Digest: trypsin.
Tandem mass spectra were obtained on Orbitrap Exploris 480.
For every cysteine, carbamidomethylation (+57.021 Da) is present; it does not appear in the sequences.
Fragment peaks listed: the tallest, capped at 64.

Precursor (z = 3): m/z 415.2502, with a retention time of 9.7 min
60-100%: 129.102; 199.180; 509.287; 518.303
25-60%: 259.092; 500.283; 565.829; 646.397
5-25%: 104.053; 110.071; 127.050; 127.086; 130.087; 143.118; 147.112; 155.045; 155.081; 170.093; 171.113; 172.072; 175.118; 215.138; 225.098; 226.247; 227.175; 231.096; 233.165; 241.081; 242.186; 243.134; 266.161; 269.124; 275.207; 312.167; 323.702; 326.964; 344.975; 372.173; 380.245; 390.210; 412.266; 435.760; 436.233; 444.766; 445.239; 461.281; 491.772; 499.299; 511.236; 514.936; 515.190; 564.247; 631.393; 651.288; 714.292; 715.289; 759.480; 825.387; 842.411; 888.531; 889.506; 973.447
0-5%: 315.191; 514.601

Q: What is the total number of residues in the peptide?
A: 11 amino acid residues.

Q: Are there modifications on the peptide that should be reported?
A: No modification to report.

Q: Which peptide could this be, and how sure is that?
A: LIEELKGGTRK (99%)

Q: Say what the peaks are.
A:
129.102: y1-H2O
130.087: y1-NH3
147.112: y1
199.180: a2
215.138: internal-IE-CO
227.175: b2
231.096: internal-EE-CO
241.081: internal-EE-H2O
242.186: internal-LK
243.134: internal-IE
259.092: internal-EE
315.191: y6-NH3 2+
323.702: y6 2+
372.173: internal-IEE
380.245: y7 2+
435.760: y8-H2O 2+
444.766: y8 2+
461.281: y4
500.283: y9-H2O 2+
509.287: y9 2+
518.303: y5
565.829: y10 2+
646.397: y6
759.480: y7
888.531: y8

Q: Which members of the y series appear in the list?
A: y1, y4, y5, y6, y7, y8, y9 and y10.

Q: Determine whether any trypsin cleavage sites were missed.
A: 2; cleavage was missed after K6 and R10.

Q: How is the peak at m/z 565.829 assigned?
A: What appears at m/z 565.829 is y10 2+, namely the last 10 residues (IEELKGGTRK), charge 2+.

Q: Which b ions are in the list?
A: b2.